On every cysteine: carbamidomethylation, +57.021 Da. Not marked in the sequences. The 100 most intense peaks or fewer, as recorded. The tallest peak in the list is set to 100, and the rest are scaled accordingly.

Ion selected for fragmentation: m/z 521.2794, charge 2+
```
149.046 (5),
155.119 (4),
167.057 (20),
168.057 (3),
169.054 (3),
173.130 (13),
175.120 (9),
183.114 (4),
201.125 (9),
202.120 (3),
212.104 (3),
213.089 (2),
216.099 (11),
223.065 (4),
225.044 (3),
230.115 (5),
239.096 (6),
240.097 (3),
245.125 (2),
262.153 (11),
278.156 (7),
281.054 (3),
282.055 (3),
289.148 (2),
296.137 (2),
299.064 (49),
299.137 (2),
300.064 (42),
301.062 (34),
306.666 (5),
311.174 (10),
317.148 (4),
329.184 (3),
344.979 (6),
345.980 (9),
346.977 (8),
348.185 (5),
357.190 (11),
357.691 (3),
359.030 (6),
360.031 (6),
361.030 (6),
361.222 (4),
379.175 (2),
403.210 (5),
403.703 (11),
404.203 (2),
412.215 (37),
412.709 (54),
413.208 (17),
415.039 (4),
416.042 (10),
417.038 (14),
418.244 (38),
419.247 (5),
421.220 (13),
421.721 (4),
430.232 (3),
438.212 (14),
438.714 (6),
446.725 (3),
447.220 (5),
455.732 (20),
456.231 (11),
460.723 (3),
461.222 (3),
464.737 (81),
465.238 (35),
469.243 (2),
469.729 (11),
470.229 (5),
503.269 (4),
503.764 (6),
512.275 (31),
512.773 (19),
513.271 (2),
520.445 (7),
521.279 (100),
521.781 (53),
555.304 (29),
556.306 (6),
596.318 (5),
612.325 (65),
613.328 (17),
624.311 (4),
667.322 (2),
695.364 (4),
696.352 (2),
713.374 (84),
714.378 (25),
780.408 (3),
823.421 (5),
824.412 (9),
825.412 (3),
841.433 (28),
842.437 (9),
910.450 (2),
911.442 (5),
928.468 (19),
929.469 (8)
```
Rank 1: LSQTGHGVSR, firm, 99%
Chemical formula: C42H72N16O15
Precursor error: +7.6 ppm
Intensity explained: 71%
Bond coverage: 9 of 9
Taxon: Homo sapiens
Neutral mass: 1040.544 Da
Order not shown by the fragments: none
Interpreted peaks: 173.130 -> a2 | 175.120 -> y1 | 183.114 -> b2-H2O | 201.125 -> b2 | 202.120 -> internal-QT-CO | 212.104 -> internal-QT-H2O | 216.099 -> internal-SQ | 230.115 -> internal-QT | 245.125 -> y2-NH3 | 262.153 -> y2 | 278.156 -> y5++ | 296.137 -> internal-TGH | 299.137 -> internal-SQT-H2O | 306.666 -> y6++ | 311.174 -> b3-H2O | 317.148 -> internal-SQT | 329.184 -> b3 | 348.185 -> y7-H2O++ | 357.190 -> y7++ | 357.691 -> y7++ isotope | 361.222 -> y3 | 412.709 -> y8-NH3++ | 413.208 -> y8-NH3++ isotope | 418.244 -> y4 | 419.247 -> y4 isotope | 421.220 -> y8++ | 421.721 -> y8++ isotope | 430.232 -> b4 | 455.732 -> y9-H2O++ | 456.231 -> y9-H2O++ isotope | 464.737 -> y9++ | 465.238 -> y9++ isotope | 469.243 -> b5-H2O | 512.275 -> precursor-H2O++ | 512.773 -> precursor-H2O++ isotope | 513.271 -> precursor-H2O++ 2nd isotope | 521.279 -> precursor++ | 521.781 -> precursor++ isotope | 555.304 -> y5 | 556.306 -> y5 isotope | 596.318 -> a6 | 612.325 -> y6 | 613.328 -> y6 isotope | 624.311 -> b6 | 695.364 -> y7-H2O | 696.352 -> y7-NH3 | 713.374 -> y7 | 714.378 -> y7 isotope | 780.408 -> b8 | 823.421 -> y8-H2O | 824.412 -> y8-NH3 | 825.412 -> y8-NH3 isotope | 841.433 -> y8 | 842.437 -> y8 isotope | 910.450 -> y9-H2O | 911.442 -> y9-NH3 | 928.468 -> y9 | 929.469 -> y9 isotope

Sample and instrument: Origin (species): Homo sapiens. Fragmentation type: HCD.